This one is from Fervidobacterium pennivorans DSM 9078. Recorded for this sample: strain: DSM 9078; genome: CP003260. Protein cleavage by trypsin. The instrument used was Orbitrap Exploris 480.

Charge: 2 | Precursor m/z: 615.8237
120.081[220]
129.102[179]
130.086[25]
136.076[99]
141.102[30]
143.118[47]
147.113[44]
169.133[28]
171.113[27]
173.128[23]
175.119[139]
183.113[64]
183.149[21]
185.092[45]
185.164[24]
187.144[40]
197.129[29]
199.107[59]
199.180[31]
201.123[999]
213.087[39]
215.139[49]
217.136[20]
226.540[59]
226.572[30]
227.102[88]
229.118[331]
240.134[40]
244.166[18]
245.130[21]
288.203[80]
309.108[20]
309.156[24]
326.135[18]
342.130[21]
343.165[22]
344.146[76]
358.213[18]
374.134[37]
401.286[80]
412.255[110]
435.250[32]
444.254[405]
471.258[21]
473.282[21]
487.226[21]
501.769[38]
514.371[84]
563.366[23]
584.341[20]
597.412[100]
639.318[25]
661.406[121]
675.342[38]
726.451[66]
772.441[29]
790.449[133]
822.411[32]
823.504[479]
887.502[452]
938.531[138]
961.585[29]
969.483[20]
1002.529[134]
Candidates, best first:
1) DLDPEM[Oxidation]LILR	confident
Formula: C53H91N13O18S | Theoretical neutral mass: 1229.6326 Da | Mass error: +0.2 ppm | Bond coverage: 8 of 9 | Protein: Uncharacterized protein (Ferpe_0003, H9U9H3) | Protein positions: 228-237 | Precursor neutral mass: 1229.633 Da | Residues whose order the peaks leave open: D1-L2
What each peak is: a2 201.12 | y7-CH4SO 823.50 | y7 887.50 | y7^2 444.25 | b2 229.12 | y1 175.12 | y8-CH4SO 938.53 | y8 1002.53 | y6 790.45 | y5 661.41 | y7-CH4SO^2 412.26 | y5-CH4SO 597.41 | PE internal 227.10 | y4 514.37 | y2 288.20 | y3 401.29 | b3 344.15 | y6-CH4SO 726.45 | PE-CO internal 199.11 | DP-CO internal 185.09 | DP internal 213.09 | y8^2 501.77 | y7-H2O^2 435.25 | y6-H2O 772.44 | DPE internal 342.13 | b3-H2O 326.14